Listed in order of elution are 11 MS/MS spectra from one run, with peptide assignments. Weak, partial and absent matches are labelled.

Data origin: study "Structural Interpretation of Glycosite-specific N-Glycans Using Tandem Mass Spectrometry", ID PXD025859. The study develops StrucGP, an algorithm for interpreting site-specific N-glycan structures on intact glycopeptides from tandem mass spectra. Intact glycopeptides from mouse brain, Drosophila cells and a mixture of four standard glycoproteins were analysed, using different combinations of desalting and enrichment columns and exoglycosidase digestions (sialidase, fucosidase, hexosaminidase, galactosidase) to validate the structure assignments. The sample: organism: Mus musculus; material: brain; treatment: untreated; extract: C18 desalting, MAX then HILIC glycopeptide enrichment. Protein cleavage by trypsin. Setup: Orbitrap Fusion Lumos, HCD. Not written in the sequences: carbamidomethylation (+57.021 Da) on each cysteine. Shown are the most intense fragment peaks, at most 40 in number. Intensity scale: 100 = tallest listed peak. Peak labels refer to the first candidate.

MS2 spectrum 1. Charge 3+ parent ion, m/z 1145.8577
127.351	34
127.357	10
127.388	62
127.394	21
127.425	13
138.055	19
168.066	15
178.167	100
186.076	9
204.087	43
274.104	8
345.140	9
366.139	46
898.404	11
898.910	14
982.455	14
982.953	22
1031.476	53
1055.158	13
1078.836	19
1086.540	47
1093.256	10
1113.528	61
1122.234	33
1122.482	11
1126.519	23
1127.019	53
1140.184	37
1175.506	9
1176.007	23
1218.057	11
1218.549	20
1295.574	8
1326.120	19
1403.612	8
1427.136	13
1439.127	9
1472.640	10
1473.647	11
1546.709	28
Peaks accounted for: {"y12": 1086.540, "y18++": 898.404, "y20++ +PA": 982.455, "y25++": 1218.057, "b3 +SDA": 274.104, "b4 +A": 345.140, "b16": 1472.640, "b24++": 1175.506, "b24-H3PO4++": 1126.519, "precursor-NH3+++": 1140.184, "y18++ isotope": 898.910, "y20++ isotope": 982.953, "b24-H3PO4++ isotope": 1127.019, "b24++ isotope": 1176.007, "y25++ isotope": 1218.549, "b16 isotope": 1473.647}
Best match: SDAAPAASDSKPSSAEPAPSSKET(+79.97)PAASEAPSSAAK
Match confidence: 40%
Competing matches: SDAAPAASDSKPSSAEPAPSS(+79.97)KETPAASEAPSSAAK [10%]; SDAAPAASDSKPSSAEPAPS(+79.97)SKETPAASEAPSSAAK [10%]
The peaks do not settle the modification site.
Precursor neutral mass: 3434.551 Da

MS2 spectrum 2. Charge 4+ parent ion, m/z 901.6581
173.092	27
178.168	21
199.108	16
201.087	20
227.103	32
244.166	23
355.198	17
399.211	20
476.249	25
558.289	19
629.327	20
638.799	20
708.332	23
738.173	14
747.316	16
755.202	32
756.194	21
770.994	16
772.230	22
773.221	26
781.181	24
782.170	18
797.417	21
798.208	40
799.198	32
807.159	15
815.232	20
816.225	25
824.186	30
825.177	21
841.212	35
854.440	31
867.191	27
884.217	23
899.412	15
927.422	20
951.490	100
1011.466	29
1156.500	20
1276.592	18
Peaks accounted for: {"y2 +PK": 244.166, "y6": 558.289, "y7 +A": 629.327, "y9 +PA": 797.417, "y9++": 399.211, "y10 +G": 854.440, "y11 +P": 951.490, "y11++": 476.249, "y20++": 927.422, "y22++ +PA": 1011.466, "b2 +AE": 201.087, "b9": 899.412, "a2": 173.092, "int(PEK)": 355.198}
Best match: AEPEKSEGAAEEQPEPAPAPEQEAAAPGPAAGGEAPK + a calcium ion in place of two protons (+37.947 Da) (site open)
Match confidence: 40%
Precursor neutral mass: 3602.603 Da

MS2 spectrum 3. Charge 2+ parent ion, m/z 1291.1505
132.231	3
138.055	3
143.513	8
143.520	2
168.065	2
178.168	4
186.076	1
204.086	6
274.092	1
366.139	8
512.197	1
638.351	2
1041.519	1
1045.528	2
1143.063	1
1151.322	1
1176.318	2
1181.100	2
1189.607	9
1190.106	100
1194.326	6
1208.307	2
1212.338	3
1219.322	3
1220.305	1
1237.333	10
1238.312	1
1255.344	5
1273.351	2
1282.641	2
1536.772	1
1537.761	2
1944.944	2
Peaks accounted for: {"y8": 1045.528, "b7": 638.351, "b16": 1536.772, "precursor-NH3++": 1282.641}
Best match: LPSPTAAPQQSASQATPVT(+203.08)QGQGR
Match confidence: 35%
Precursor neutral mass: 2580.286 Da

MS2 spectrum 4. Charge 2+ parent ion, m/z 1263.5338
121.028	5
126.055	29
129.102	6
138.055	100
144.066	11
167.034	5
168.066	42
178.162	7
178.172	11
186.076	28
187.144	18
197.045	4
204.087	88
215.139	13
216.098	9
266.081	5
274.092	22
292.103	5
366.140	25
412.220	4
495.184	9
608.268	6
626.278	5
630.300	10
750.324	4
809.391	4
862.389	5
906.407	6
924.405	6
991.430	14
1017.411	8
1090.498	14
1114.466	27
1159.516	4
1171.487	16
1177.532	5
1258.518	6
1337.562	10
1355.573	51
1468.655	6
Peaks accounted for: {"y2 +SC": 266.081, "y9": 1017.411, "y10 +P": 1114.466, "y12 +SG": 1258.518, "y14 +LP": 1468.655, "b2 +TL": 215.139, "b11": 1171.487, "b13 +PS": 1355.573, "b4-H2O": 412.220, "b13-H2O": 1337.562, "a2": 187.144}
Best match: TLSQSSES(+79.97)GTLPSGPPGHTMEVSC
Match confidence: 30%
Competing matches: TLSQSS(+79.97)ESGTLPSGPPGHTMEVSC [15%]; TLSQS(+79.97)SESGTLPSGPPGHTMEVSC [15%]; TLS(+79.97)QSSESGTLPSGPPGHTMEVSC [15%]
The peaks do not settle the modification site.
Precursor neutral mass: 2525.053 Da

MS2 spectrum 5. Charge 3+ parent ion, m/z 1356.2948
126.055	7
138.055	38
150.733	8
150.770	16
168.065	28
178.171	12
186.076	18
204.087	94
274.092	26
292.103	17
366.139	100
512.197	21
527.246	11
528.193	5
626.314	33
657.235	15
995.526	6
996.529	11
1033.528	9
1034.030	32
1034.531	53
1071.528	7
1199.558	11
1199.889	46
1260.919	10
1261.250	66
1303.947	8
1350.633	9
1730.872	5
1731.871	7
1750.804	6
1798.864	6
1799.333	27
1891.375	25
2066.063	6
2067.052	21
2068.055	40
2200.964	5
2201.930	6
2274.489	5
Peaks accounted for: none made
Best match: ASQPSPPAQEAGYSTLAQSYTPDHPSELPEEPSSPQER with an M+1 precursor
Match confidence: 35%
Precursor neutral mass: 4065.863 Da (M+1 peak)

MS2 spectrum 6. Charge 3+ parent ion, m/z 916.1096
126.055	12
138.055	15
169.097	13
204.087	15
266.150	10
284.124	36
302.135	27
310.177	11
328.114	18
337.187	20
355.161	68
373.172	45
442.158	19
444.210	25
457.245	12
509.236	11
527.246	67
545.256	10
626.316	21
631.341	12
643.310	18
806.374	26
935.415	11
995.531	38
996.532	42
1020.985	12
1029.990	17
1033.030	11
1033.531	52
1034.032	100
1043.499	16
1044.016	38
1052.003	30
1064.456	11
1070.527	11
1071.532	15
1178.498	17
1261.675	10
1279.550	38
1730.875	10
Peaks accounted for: {"y9": 995.531, "y22++": 1033.030, "y9 isotope": 996.532}
Best match: S(+79.97)ATAATVPPAAPAGEGGPPAPPPNLTSNR
Match confidence: 35%
Competing matches: SAT(+79.97)AATVPPAAPAGEGGPPAPPPNLTSNR [5%]
The peaks do not settle the modification site.
Precursor neutral mass: 2745.307 Da

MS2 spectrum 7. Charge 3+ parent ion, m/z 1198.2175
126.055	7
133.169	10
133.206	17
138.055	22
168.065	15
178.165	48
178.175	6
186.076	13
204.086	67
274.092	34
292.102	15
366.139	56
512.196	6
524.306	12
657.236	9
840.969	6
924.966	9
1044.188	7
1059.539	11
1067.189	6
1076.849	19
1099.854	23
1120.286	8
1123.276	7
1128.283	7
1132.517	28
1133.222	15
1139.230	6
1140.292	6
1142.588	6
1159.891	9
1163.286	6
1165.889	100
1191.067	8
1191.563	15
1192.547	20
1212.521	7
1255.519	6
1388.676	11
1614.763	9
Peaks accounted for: {"y10++": 524.306, "y16++": 840.969, "y22++": 1191.067, "b11": 1212.521, "precursor-NH3+++": 1192.547, "y22++ isotope": 1191.563}
Best match: T(+79.97)PSPPEEPSPLPS(+79.97)PTAS(+79.97)PNHTLAPASPAPVRPR
Match confidence: 15%
Competing matches: TPS(+79.97)PPEEPSPLPS(+79.97)PTAS(+79.97)PNHTLAPASPAPVRPR [10%]; TPSPPEEPS(+79.97)PLPS(+79.97)PTAS(+79.97)PNHTLAPASPAPVRPR [5%]
The peaks do not settle the modification site.
Precursor neutral mass: 3591.631 Da

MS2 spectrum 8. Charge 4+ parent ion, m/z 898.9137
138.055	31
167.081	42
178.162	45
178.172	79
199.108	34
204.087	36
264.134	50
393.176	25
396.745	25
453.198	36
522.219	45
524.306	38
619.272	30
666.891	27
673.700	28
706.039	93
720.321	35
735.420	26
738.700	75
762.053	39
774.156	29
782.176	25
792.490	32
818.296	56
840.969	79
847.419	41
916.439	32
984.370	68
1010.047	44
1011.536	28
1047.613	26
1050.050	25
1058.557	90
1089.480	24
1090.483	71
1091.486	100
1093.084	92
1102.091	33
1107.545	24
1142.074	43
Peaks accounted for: {"y7": 792.490, "y7++": 396.745, "y10 +PAS": 1047.613, "y10++": 524.306, "y13++ +TLA": 666.891, "y14++ +H": 735.420, "y16++ +PN": 840.969, "b2 +TP": 199.108, "b7": 818.296, "y20-H3PO4++": 1010.047, "y22-H3PO4++": 1142.074, "b7-H3PO4": 720.321, "b9-H2O": 984.370, "int(PPEE)": 453.198}
Best match: TPS(+79.97)PPEEPSPLPS(+79.97)PTAS(+79.97)PNHTLAPASPAPVRPR
Match confidence: 35%
Competing matches: TPS(+79.97)PPEEPS(+79.97)PLPSPTAS(+79.97)PNHTLAPASPAPVRPR [35%]; TPS(+79.97)PPEEPSPLPS(+79.97)PT(+79.97)ASPNHTLAPASPAPVRPR [5%]; TPS(+79.97)PPEEPS(+79.97)PLPSPT(+79.97)ASPNHTLAPASPAPVRPR [5%]
The peaks do not settle the modification site.
Precursor neutral mass: 3591.626 Da

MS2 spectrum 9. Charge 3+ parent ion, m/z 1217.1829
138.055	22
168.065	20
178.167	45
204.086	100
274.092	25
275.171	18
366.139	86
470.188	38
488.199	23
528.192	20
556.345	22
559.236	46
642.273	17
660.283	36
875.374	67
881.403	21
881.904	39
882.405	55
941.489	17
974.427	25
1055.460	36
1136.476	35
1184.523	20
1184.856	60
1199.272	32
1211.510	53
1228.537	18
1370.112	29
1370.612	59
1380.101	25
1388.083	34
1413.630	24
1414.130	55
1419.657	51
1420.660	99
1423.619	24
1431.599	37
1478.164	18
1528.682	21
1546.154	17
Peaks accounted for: none made
Best match: no confident match
Precursor neutral mass: 3648.527 Da

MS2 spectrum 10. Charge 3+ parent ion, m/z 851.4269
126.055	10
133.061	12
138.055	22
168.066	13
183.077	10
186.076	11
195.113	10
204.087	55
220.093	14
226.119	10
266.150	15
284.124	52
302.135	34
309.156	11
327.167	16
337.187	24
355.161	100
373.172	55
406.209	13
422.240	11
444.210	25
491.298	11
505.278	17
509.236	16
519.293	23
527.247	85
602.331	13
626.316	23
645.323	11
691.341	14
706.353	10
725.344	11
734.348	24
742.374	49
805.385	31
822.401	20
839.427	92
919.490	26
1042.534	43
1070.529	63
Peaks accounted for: {"y4++": 266.150, "y5 +N": 645.323}
Best match: MAAYKLVLIRHGES(+79.97)AWNLENR with an M+1 precursor
Match confidence: 30%
Competing matches: MAAY(+79.97)KLVLIRHGESAWNLENR with an M+1 precursor [15%]
The peaks do not settle the modification site.
Precursor neutral mass: 2551.259 Da (M+1 peak)

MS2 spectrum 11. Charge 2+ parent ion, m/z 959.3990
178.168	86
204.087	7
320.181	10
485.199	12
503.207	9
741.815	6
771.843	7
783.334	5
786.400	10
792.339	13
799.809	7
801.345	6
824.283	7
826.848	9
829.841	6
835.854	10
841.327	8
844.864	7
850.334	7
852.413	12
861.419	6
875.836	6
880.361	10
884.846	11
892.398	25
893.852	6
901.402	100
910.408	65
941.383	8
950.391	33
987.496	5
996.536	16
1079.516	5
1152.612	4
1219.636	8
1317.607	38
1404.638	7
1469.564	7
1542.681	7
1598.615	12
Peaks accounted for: {"y3 +TSL": 320.181, "y7": 786.400, "y9 +PL": 996.536, "y12 +PGS(+79.97)": 1317.607, "y13 +S": 1404.638, "y15++ +S(+79.97)S": 829.841, "y16++ +T": 880.361, "b14": 1469.564, "b15 +E": 1598.615, "b15++": 799.809, "b16++ +T": 850.334, "b17++ +S": 893.852, "y12-H3PO4": 1219.636, "b6-H3PO4": 503.207, "b9-H3PO4": 824.283, "b16-H3PO4++": 801.345, "b16-H2O++": 841.327, "b17-H3PO4++": 844.864, "b17-H2O++": 884.846, "precursor-H3PO4++": 910.408, "precursor-H2O++": 950.391}
Best match: SATS(+79.97)SSPGS(+79.97)PLHSLETSL
Match confidence: 30%
Competing matches: SATSS(+79.97)SPGS(+79.97)PLHSLETSL [15%]; SATSS(+79.97)SPGS(+79.97)PIHSLETSL [15%]; S(+79.97)ATSSSPGS(+79.97)PLHSLETSL [15%]
Precursor neutral mass: 1916.783 Da